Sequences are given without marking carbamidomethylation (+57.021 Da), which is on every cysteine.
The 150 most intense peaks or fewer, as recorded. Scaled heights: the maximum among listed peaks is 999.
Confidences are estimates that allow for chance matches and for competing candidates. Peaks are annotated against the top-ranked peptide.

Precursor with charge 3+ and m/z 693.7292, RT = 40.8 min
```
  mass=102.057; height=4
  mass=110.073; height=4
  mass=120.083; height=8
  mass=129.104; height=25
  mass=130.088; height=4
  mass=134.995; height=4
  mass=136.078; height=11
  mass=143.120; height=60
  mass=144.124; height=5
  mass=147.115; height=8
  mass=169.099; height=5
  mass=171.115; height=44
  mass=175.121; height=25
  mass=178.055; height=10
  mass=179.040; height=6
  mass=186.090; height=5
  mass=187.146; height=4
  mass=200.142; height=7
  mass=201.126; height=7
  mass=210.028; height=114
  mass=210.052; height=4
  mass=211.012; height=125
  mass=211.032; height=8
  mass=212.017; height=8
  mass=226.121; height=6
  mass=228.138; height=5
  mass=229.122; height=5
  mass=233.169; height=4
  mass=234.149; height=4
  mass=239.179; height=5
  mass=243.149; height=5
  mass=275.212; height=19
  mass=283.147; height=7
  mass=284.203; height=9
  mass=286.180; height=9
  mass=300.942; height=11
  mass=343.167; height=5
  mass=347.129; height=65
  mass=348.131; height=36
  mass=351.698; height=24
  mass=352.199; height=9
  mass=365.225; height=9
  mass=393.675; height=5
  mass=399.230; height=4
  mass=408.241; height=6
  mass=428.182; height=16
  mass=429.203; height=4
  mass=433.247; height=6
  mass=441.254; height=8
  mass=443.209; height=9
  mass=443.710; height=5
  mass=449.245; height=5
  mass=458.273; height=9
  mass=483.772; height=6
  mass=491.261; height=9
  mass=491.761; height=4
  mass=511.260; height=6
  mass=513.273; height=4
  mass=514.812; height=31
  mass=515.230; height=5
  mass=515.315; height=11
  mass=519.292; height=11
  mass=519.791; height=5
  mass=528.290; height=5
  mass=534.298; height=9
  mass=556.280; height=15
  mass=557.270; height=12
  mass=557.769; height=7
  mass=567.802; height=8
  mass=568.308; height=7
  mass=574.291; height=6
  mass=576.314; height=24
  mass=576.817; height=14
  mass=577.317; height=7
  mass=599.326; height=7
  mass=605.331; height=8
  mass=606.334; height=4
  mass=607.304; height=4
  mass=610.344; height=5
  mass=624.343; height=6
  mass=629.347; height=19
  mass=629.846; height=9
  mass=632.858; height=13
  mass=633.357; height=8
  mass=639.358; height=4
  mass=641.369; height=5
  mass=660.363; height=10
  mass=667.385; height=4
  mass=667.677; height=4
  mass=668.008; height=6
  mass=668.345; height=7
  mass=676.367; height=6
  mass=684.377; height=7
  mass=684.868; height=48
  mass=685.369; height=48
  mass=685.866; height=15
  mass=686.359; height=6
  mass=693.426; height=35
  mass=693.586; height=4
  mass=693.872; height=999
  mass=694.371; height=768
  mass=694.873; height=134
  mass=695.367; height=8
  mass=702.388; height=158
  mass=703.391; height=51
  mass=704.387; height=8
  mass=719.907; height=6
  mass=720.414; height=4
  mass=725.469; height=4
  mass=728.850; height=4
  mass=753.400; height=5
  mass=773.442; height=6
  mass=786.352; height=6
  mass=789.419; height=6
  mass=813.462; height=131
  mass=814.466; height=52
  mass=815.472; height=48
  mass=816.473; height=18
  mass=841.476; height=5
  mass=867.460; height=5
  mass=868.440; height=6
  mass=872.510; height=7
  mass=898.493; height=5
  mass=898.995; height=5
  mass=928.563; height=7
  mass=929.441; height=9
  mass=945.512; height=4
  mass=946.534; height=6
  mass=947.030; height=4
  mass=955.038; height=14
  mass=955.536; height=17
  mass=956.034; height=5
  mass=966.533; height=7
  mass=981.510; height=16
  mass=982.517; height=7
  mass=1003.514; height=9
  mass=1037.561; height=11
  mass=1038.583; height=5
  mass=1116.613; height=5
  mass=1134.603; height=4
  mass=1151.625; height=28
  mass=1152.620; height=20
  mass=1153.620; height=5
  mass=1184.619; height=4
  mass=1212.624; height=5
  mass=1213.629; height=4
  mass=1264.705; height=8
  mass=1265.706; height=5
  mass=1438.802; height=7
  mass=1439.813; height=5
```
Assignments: y1 at 147.115, y2 at 275.212, y5 at 534.298, y6 at 605.331, y7 at 702.388, y7++ at 351.698, y8++ at 408.241, y9 at 928.563, y14 at 1438.802, y14++ at 719.907, y17++ at 898.493, y18++ at 955.038, b2 at 171.115, b3 at 284.203, b4 at 399.230, b5 at 513.273, b6 at 641.369, b9 at 966.533, b9++ at 483.772, b10++ at 519.292, b11 at 1151.625, b11++ at 576.314, b12 at 1264.705, b12++ at 632.858, b15++ at 773.442, y1-H2O at 129.104, y1-NH3 at 130.088, y7-H2O at 684.377, y7-NH3 at 685.369, y18-NH3++ at 946.534, b6-NH3 at 624.343, b11-NH3 at 1134.603, b11-NH3++ at 567.802, a2 at 143.120, internal-LDN at 343.167, internal-PASGD at 428.182, internal-PVEAN at 511.260, internal-PASGDK at 556.280, imm. E at 102.057, a2 iso1 at 144.124, y7++ iso1 at 352.199, b10++ iso1 at 519.791, b11-NH3++ iso1 at 568.308, b11++ iso1 at 576.817, b11++ iso2 at 577.317, y6 iso1 at 606.334, b12++ iso1 at 633.357, y7 iso1 at 703.391, y14++ iso1 at 720.414, y17++ iso1 at 898.995, y18-NH3++ iso1 at 947.030, y18++ iso1 at 955.536, y18++ iso2 at 956.034, b11 iso1 at 1152.620, b11 iso2 at 1153.620, b12 iso1 at 1265.706, y14 iso1 at 1439.813
Candidates:
1. AVLDNKPVEANILPASGDKK: 0.99
Formula: C91H155N25O30; Cleavages seen: 14 of 19; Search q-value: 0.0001; Protein match: Aspartate-semialdehyde dehydrogenase (asd, A0A1D2LWF2); Position in protein: 176-195; Organism: Brochothrix thermosphacta; Precursor neutral mass: 2078.166 Da

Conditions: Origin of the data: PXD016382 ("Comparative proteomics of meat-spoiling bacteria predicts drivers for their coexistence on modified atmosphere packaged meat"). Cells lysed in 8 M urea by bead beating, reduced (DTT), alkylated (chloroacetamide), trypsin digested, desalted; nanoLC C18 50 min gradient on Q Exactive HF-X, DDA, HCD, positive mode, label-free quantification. Experimental condition: material: bacterial cells; medium: meat simulation medium; time: exponential growth phase. The peptides come from proteins digested with trypsin. Run on Q Exactive HF-X, fragmented with HCD.